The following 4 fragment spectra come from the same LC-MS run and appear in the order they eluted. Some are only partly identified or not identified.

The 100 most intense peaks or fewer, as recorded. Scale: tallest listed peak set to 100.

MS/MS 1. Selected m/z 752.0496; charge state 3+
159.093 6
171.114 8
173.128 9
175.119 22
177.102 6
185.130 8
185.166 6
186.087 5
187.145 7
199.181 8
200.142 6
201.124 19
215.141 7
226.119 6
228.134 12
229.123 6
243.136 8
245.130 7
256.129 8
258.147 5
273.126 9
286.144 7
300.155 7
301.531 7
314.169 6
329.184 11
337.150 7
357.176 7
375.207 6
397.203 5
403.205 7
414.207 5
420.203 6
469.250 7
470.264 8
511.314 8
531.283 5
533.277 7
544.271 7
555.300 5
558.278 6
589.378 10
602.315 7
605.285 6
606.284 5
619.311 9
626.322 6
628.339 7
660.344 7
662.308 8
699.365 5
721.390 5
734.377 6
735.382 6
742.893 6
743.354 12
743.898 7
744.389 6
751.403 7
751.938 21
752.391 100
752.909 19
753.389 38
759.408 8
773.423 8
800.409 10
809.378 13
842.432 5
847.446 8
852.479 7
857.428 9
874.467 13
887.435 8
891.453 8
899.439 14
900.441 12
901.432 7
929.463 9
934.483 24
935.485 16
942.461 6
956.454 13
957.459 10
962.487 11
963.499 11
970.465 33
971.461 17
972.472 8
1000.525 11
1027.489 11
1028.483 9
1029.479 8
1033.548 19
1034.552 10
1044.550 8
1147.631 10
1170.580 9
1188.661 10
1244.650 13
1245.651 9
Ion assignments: 175.119: y1 +R, 533.277: y4 +E[Carbamidomethyl]TA, 662.308: y5 +E, 809.378: y6 +F, 956.454: y7 +F, 1027.489: y8 +A, 201.124: b2 +TV, 329.184: b3 +Q, 929.463: b8, 173.128: a2, 957.459: y7 13C, 1028.483: y8 13C, 1029.479: y8 13C2
Proposed sequence: TVQPKPDYGAAVAFFEE[Carbamidomethyl]TAR (outside chance, 35%); another sequence or form (favoured, 65%)

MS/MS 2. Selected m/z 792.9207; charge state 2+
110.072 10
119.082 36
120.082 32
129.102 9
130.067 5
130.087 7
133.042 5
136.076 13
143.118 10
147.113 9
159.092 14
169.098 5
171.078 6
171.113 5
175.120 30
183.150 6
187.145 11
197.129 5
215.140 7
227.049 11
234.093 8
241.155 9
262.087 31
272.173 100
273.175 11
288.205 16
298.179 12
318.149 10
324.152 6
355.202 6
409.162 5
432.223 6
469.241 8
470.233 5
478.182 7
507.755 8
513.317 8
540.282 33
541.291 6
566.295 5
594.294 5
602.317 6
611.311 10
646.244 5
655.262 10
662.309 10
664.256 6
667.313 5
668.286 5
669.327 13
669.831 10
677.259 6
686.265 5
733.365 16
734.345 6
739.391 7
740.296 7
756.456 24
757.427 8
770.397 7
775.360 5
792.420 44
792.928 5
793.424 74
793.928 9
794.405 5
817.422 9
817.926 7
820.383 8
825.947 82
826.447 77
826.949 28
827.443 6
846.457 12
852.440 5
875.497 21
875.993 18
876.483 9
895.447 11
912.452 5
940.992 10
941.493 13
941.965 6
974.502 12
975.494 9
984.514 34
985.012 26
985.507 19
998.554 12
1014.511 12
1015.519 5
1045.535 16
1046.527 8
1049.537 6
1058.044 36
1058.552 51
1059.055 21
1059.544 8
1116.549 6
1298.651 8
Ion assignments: 175.120: y1 +R, 272.173: y2 +P, 733.365: y6, 846.457: y7 +L, 974.502: y8 +Q, 1045.535: y9 +A, 241.155: b2 +[Formyl]-IV, 298.179: b3 +G, 355.202: b4 +G, 469.241: b5 +N, 540.282: b6 +A, 611.311: b7 +A, 739.391: b8 +Q, 594.294: b7-17, 120.082: F immonium, 273.175: y2 13C
Proposed sequence: [Formyl]-IVGGNAAQLAQFDPR (probable, 90%)
Formula: C69H109N21O22 | Calculated mass: 1583.8056 Da | Intensity explained: 22% | Backbone bonds with an ion: 10 of 14 | Order not fixed by the main ion series: I1-V2, A10-D13

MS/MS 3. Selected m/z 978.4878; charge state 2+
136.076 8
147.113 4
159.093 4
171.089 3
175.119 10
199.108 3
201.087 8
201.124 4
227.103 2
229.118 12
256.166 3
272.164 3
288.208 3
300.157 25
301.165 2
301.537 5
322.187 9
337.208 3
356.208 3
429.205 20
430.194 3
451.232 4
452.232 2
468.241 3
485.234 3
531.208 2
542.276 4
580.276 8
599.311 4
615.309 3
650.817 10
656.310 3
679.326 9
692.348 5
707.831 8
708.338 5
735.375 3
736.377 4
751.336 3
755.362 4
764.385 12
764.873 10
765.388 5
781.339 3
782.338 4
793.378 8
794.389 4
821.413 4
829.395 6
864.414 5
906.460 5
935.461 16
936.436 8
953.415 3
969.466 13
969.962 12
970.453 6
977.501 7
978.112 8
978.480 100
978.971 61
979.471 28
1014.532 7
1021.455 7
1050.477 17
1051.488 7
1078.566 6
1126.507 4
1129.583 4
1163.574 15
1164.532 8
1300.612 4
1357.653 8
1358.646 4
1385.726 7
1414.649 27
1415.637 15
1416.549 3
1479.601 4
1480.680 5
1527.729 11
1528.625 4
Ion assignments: 175.119: y1 +R, 322.187: y2 +F, 451.232: y3 +E, 580.276: y4 +E, 935.461: y7 +QQV, 1050.477: y8 +D, 1163.574: y9 +L, 1300.612: y10 +H, 650.817: y10^2, 1357.653: y11 +G, 679.326: y11^2, 1414.649: y12 +G, 707.831: y12^2, 1527.729: y13 +L, 764.385: y13^2, 864.414: y15^2 +AE, 229.118: b2 +[Formyl]-SL, 300.157: b3 +A, 429.205: b4 +E, 542.276: b5 +L, 599.311: b6 +G, 793.378: b8 +GH, 906.460: b9 +L, 755.362: y13-18^2, 201.124: a2, 272.164: a3, 765.388: a8, 969.466: prec-18^2, 978.480: prec^2, 201.087: int. AE, 485.234: int. LDQQ, 452.232: y3 13C, 708.338: y12^2 13C, 969.962: prec-18^2 13C, 1051.488: y8 13C, 1358.646: y11 13C
Proposed sequence: [Formyl]-SLAELGGHLDQQVEEFR (favoured, 80%); another sequence or form (outside chance, 20%)

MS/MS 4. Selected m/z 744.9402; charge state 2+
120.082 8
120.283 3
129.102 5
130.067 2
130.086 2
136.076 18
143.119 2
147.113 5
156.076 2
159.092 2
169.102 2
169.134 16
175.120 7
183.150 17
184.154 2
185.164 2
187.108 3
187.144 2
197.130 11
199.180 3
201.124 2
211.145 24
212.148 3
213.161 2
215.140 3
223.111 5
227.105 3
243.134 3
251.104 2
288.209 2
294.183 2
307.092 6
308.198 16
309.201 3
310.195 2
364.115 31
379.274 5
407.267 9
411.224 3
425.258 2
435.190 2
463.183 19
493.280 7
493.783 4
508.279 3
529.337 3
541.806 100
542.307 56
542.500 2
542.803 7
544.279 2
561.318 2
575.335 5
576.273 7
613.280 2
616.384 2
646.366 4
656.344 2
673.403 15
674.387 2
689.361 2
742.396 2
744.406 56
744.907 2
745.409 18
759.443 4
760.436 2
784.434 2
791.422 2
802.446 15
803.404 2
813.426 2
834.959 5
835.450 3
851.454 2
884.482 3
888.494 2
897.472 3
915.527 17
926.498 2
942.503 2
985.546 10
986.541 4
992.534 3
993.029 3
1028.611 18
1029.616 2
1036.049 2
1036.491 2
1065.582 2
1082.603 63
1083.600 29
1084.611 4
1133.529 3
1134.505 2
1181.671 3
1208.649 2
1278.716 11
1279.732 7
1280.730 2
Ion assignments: 175.120: y1 +R, 575.335: y5, 646.366: y6 +A, 888.494: y8 +EL, 985.546: y9 +P, 493.280: y9^2, 1082.603: y10 +P, 541.806: y10^2, 1181.671: y11 +V, 1278.716: y12 +P, 211.145: b2 +PL, 308.198: b3 +P, 407.267: b4 +V, 1065.582: y10-17, 183.150: a2, 379.274: a4, 169.134: int. PV-28, 197.130: int. PV, 215.140: int. EL-28, 227.105: int. PE, 243.134: int. EL, 294.183: int. PVP, 411.224: int. PELA, 508.279: int. PPELA, 120.082: F immonium, 184.154: a2 13C, 212.148: b2 13C, 309.201: b3 13C, 493.783: y9^2 13C, 542.307: y10^2 13C, 542.803: y10^2 13C2, 1083.600: y10 13C, 1084.611: y10 13C2
Proposed sequence: PLPVPPELAPFVGR (secure, 99%)
Formula: C72H113N17O17 | Calculated mass: 1487.8500 Da | Intensity explained: 56% | Backbone bonds with an ion: 8 of 13 | Order not fixed by the main ion series: P1-L2, E7-L8, P10-G13

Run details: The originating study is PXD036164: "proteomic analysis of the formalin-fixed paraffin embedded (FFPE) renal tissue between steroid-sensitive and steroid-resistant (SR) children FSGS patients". Source species: Homo sapiens. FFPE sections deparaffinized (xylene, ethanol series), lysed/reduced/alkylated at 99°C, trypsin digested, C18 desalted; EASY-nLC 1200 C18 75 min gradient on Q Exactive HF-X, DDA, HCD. Experimental condition: material: kidney biopsy, formalin-fixed paraffin-embedded; clinical group: focal segmental glomerulosclerosis (children). For digestion, trypsin was used. The fragments were produced by HCD.